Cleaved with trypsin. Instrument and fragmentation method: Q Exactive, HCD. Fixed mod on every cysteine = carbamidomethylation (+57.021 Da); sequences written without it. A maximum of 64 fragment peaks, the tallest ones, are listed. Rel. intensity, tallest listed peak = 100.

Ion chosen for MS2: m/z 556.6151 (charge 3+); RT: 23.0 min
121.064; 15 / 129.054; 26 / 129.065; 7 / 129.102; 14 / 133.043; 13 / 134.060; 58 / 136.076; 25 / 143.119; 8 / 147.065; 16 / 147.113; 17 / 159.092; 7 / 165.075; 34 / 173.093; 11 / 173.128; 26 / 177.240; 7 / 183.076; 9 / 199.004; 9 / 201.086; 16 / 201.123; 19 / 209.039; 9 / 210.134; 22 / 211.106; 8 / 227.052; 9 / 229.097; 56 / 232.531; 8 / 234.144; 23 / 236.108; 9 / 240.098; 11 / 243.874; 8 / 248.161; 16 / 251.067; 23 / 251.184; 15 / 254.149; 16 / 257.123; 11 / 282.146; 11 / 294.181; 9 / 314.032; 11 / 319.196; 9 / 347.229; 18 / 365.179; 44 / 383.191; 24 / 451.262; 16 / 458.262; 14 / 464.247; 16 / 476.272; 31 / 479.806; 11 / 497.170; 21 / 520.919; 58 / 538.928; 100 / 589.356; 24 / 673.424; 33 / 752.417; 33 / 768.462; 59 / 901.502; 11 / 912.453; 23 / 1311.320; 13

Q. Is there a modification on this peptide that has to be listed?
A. None.

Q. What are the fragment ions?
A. 147.113 y1 +K | 234.144 y2 +S | 347.229 y3 +L | 476.272 y4 +E | 589.356 y5 +I | 752.417 y6 +Y | 912.453 y7 +C | 201.086 b2 +EA | 129.102 y1-H2O | 458.262 y4-H2O | 183.076 b2-H2O | 282.146 b3-H2O | 383.191 b4-H2O | 173.093 a2 | 133.043 immonium C(cam) | 136.076 immonium Y

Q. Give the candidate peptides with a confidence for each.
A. EAVTVQQCYIELSK
Assignment confidence: 0.99
Alternative assignments: n/a

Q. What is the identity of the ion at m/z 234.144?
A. Assignment for m/z 234.144: y2, i.e. the last 2 residues (SK), charge 1+.

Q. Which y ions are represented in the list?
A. y1, y2, y3, y4, y5, y6 and y7.